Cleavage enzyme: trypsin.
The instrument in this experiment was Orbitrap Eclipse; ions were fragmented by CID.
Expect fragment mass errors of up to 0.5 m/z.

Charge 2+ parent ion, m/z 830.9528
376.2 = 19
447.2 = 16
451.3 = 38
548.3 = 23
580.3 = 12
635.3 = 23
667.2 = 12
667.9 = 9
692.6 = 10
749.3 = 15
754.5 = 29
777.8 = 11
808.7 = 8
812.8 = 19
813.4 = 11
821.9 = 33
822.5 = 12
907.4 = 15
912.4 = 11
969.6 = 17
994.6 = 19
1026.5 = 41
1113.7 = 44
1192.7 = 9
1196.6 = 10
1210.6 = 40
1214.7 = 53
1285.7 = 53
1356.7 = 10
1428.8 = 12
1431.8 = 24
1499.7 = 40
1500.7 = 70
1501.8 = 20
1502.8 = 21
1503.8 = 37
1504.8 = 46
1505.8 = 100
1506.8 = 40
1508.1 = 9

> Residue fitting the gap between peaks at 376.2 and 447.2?
With a residue mass of 71.0, alanine (A) matches the gap of 71.0.

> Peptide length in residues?
A total of 12 residues.

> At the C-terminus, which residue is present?
K, lysine.

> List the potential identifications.
[+304.2071]-AATSGGSASSEK[+304.2071]
Match confidence: 0.99

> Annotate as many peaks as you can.
b1 376.2, b2 447.2, y1 451.3, b3 548.3, y2 580.3, b4 635.3, y3 667.2, b5 692.6, b6 749.3, y4 754.5, p-H2O++ 821.9, b8 907.4, y6 912.4, y7 969.6, b9 994.6, y8 1026.5, y9 1113.7, b11-H2O 1192.7, y10-H2O 1196.6, b11 1210.6, y10 1214.7, y11 1285.7

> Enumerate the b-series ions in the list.
b1, b2, b3, b4, b5, b6, b8, b9 and b11.

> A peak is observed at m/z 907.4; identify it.
The peak at m/z 907.4 is the ion b8, which here means the first 8 residues (AATSGGSA), charge 1+.

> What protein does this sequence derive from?
Electron transfer flavoprotein subunit alpha, mitochondrial (Etfa, Q99LC5), residues 176 to 187.

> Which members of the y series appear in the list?
y1, y2, y3, y4, y6, y7, y8, y9, y10 and y11.